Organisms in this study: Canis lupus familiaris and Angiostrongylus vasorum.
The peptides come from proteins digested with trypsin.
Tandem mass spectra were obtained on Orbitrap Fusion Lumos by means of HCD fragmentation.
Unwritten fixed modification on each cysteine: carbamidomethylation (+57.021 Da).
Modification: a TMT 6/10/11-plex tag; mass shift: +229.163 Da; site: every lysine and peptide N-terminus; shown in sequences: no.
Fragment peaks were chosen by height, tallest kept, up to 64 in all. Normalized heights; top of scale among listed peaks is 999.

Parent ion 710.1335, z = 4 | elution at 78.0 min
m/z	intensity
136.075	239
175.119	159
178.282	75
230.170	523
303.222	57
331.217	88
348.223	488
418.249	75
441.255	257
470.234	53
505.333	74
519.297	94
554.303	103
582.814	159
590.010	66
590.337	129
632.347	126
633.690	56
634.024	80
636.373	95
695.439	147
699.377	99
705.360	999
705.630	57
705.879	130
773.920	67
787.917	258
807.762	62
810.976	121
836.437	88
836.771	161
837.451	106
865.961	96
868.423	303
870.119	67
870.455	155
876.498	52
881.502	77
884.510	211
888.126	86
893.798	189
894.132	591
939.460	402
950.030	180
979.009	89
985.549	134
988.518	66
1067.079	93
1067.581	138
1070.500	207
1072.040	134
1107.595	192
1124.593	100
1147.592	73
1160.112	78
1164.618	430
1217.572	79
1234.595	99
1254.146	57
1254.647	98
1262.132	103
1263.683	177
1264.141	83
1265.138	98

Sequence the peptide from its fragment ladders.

Precursor (4+) at m/z 710.1335: neutral mass 2836.505 Da.

y series read C-terminus first; origin at water plus a proton (19.018):
y1 175.119: +156.101 = R
y3 695.439: +520.320 = tentatively K(+229.16) + Y, order unknown
y? 881.502: +186.063 = tentatively W, or A + D, or E + G, order unknown
y? 1107.595: +226.093 = tentatively E + P, order unknown
y? 1164.618: +57.023 = G
y? 1263.683: +99.065 = V
Gap between the last y ion and the whole peptide (MH+): 1573.83 = a gap, left open

b series, N-terminal end first, starting from the mass of a proton (1.007):
b1 331.217: +330.210 = T with the terminal +229.16
b2 418.249: +87.032 = S
b3 519.297: +101.048 = T
b4 590.337: +71.040 = A
b5 705.360: +115.023 = D
b6 868.423: +163.063 = Y
b7 939.460: +71.037 = A
b8 1070.500: +131.040 = M
b9 1217.572: +147.072 = F

From b 1217.572, y 1263.683 and the neutral mass: 357.26 = K(+229.16)

Partial sequence: TSTADYAMFKVG{226.093}{186.063}{520.320}R.

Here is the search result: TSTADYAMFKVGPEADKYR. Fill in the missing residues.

Gap 226.093 -> PE (226.095)
Gap 186.063 -> AD (186.064)
Gap 520.320 -> K[TMT6plex]Y (520.321)
The whole peptide comes to 2836.504 Da, against 2836.505 measured.

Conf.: 99%
Matched peaks: 175.119: y1, 695.439: y3, 348.223: y3^2, 881.502: y5, 441.255: y5^2, 1107.595: y7, 554.303: y7^2, 1164.618: y8, 582.814: y8^2, 1263.683: y9, 632.347: y9^2, 810.976: y10^2, 884.510: y11^2, 590.010: y11^3, 950.030: y12^2, 633.690: y12^3, 985.549: y13^2, 1067.079: y14^2, 1124.593: y15^2, 1160.112: y16^2, 1254.146: y18^2, 836.437: y18^3, 331.217: b1, 418.249: b2, 519.297: b3, 590.337: b4, 705.360: b5, 868.423: b6, 939.460: b7, 1070.500: b8, 1217.572: b9, 787.917: b10^2, 837.451: b11^2, 865.961: b12^2, 979.009: b14^2, 1072.040: b16^2, 1147.592: y8-NH3, 303.222: a1, 705.630: prec-H2O^4, 705.879: prec-NH3^4, 505.333: FK internal, 636.373: MFK internal, 136.075: Imm-Y, 230.170: cleaved tag, 634.024: y12^3 13C, 836.771: y18^3 13C, 1067.581: y14^2 13C, 1254.647: y18^2 13C